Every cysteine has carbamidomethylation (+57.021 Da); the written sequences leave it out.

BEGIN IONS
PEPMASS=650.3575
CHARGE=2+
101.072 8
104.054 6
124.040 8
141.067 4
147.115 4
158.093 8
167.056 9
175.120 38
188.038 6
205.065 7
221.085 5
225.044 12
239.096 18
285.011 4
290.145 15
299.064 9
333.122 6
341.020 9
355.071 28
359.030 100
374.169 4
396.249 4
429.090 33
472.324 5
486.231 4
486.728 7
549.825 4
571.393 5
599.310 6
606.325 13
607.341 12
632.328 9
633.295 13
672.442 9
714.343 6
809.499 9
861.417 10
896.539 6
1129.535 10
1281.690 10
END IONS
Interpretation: SGGTTSHTVILAR
Probability: 99%
Modifications: none; Calculated mass: 1298.6943 Da; Precursor error: +4.8 ppm; Bonds covered: 7 of 12; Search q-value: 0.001; Observed mass: 1298.700 Da
Annotation:
175.120  y1+
472.324  y4+
571.393  y5+
672.442  y6+
809.499  y7+
896.539  y8+
549.825  y10++
158.093  y1-NH3+
396.249  y7-H2O++

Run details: Source organism: Enterobacter cloacae. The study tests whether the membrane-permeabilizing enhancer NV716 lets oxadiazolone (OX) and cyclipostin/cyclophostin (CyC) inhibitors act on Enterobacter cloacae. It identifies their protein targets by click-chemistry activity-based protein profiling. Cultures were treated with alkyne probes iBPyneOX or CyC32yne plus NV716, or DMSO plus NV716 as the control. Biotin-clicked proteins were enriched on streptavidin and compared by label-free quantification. Cells treated overnight with probe plus NV716 were bead-lysed, clicked to desthiobiotin-PEG3-azide and enriched on streptavidin. Proteins ran briefly into a NuPAGE gel and were trypsin digested. LC-MS/MS ran on a Q Exactive Plus with HCD, label-free quantification. The sample: strain: ATCC 23355; material: cell lysate; extract: streptavidin enrichment of click-labelled proteins. Digestion of the proteins employed trypsin. What were the spectra measured on? Q Exactive Plus. These are deconvoluted peaks, so an ion of higher charge, the precursor included, can appear at its 1+ m/z.